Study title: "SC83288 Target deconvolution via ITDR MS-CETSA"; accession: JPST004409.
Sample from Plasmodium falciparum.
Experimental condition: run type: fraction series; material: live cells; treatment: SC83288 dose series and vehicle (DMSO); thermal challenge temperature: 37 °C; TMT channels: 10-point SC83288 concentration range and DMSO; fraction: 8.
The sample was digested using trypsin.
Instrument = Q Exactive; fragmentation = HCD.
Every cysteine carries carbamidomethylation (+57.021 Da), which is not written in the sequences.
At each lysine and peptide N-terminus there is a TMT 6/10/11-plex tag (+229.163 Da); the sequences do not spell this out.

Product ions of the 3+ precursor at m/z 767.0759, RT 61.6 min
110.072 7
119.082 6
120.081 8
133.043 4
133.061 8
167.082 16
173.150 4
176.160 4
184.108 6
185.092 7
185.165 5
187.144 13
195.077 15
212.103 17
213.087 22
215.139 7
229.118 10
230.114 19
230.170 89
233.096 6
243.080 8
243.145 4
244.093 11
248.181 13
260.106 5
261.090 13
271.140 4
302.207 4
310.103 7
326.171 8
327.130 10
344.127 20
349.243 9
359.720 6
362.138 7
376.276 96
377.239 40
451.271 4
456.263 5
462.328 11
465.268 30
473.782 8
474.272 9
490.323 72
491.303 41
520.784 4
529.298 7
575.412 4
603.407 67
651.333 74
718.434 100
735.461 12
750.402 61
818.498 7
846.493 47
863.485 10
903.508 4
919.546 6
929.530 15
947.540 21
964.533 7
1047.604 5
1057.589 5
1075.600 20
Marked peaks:
376.28 y1+ +K
491.30 y2+ +D
651.33 y3+ +C
326.17 y3++
750.40 y4+ +V
863.49 y5+ +I
964.53 y6+ +T
377.24 b1+ +F
490.32 b2+ +I
603.41 b3+ +L
718.43 b4+ +D
846.49 b5+ +Q
947.54 b6+ +T
1075.60 b7+ +Q
474.27 y2-NH3+
929.53 b6-H2O+
1057.59 b7-H2O+
349.24 a1+
462.33 a2+
575.41 a3+
818.50 a5+
919.55 a6+
1047.60 a7+
187.14 internal-TI-CO
212.10 internal-QT-H2O
215.14 internal-TI
229.12 internal-LD
230.11 internal-QT
233.10 internal-ME-CO
243.08 internal-ME-H2O
244.09 internal-DQ
260.11 internal-QM
261.09 internal-ME
344.13 internal-MET-H2O
362.14 internal-MET
120.08 immonium F
133.04 immonium C(cam)
230.17 cleaved tag
Interpretation: FILDQTQMETIVCDK (prob. 99%)
Mods: only the fixed ones | Elemental formula: C95[13C]8H169N21[15N]2O31S2 | Calculated monoisotopic mass: 2298.2005 Da | Mass error: +2.3 ppm | Matched intensity: 81% | Bond coverage: 13 of 14 | Source protein: Long-chain-fatty-acid--CoA ligase (PF3D7_0525100, Q8I3L4) | Residues: 157-171 | Protein's organism: Plasmodium falciparum | Precursor neutral mass: 2298.206 Da